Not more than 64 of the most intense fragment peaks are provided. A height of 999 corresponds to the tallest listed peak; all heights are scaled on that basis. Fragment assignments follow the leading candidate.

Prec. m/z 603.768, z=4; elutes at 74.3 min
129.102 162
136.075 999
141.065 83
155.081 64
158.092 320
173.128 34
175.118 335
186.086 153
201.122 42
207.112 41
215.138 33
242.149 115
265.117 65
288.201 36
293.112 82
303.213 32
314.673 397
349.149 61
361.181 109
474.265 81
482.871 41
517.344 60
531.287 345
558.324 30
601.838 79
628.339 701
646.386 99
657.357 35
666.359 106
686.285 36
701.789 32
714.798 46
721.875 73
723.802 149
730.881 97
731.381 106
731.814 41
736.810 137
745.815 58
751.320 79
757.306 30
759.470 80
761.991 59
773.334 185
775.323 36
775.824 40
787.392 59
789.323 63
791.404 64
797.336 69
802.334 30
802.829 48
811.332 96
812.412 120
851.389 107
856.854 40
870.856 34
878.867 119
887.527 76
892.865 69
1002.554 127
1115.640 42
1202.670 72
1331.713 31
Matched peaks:
136.075: Y immonium
155.081: int. PG
158.092: y1-NH3
175.118: y1
186.086: int. AN
242.149: int. GIA
314.673: y6 2+
349.149: int. YAN
361.181: y3
474.265: y4
531.287: y5
628.339: y6
686.285: b13-H2O 2+
736.810: b14-H2O 2+
745.815: b14 2+
791.404: y7
802.334: b15-H2O 2+
802.829: b15-H2O 2+ isotope
811.332: b15 2+
892.865: b16 2+
First choice: KDLYANNVMSGGTTMYPGIADR, carrying a calcium ion in place of two protons (+37.947 Da) at an undetermined site (confidence 0.40)

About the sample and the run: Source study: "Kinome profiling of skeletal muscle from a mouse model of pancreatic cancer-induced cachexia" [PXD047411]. Sample origin: Mus musculus. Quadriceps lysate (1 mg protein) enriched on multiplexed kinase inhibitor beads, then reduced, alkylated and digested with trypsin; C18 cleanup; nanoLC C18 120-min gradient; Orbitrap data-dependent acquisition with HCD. The digesting enzyme was trypsin. Mass spectrometer Q Exactive HF, fragmentation HCD.